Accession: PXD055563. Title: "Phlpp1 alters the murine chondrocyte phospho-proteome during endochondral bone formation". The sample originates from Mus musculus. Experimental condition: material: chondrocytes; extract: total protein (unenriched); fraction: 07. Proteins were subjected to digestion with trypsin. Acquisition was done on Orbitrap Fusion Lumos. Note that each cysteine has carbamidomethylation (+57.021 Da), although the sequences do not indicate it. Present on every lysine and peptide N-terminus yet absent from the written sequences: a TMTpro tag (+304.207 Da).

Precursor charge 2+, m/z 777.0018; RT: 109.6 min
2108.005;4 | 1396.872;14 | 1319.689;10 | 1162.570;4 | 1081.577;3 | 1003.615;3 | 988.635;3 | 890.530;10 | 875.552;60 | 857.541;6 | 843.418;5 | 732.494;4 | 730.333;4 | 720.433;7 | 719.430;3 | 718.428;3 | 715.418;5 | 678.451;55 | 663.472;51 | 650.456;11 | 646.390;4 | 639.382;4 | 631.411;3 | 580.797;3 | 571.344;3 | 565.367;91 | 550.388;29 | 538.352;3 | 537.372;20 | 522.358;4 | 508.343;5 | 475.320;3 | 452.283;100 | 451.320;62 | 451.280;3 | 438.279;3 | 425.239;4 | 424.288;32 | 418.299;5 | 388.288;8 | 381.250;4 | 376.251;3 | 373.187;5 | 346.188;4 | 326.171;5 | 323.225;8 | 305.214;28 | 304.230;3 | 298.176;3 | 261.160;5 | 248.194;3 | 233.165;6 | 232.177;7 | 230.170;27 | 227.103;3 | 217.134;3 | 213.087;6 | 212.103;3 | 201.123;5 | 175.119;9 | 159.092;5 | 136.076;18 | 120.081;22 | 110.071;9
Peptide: FIIPDIVK
Estimated confidence: near certain
Not ruled out: none
Elemental formula: C63[13C]14H127N11[15N]4O17
Mass error: +0.3 ppm
Intensity explained: 71%
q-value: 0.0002
Source protein: L-lactate dehydrogenase (Ldha, Q3TCI7)
Residues: 119-126
Organism: Mus musculus
Order not shown by the fragments: P4-D5
Peak identities:
- immonium F, 120.081
- int PD, 213.087
- cleaved tag, 305.214
- int IPD, 326.171
- a1, 424.288
- int PDIV, 425.239
- y5++, 438.279
- y1, 451.320
- b1, 452.283
- a2, 537.372
- y2, 550.388
- b2, 565.367
- a3, 650.456
- y3, 663.472
- b3, 678.451
- y5-H2O, 857.541
- y5, 875.552
- b5, 890.530
- y6, 988.635
- b6, 1003.615